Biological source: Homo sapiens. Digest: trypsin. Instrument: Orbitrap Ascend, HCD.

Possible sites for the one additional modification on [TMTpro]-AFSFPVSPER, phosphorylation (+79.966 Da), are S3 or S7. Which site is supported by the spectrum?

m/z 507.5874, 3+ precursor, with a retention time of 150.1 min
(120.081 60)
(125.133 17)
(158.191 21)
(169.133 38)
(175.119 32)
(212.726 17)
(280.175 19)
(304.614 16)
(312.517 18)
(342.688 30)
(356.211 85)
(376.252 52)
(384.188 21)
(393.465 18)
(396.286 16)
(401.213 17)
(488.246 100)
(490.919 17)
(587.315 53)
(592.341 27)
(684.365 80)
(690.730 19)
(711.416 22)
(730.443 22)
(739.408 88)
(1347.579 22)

The ions y4 at 488.246, y5 at 587.315 and y6 at 684.365 fit S3 and not S7. The modification is on S3: [TMTpro]-AFS[Phospho]FPVSPER.

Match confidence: almost certain
Assigned peaks:
y1	175.119
y3	401.213
y4	488.246
y5	587.315
y6	684.365
y6^2	342.688
b1	376.252
y3-17	384.188
b3-98	592.341
b4-98	739.408
F immonium	120.081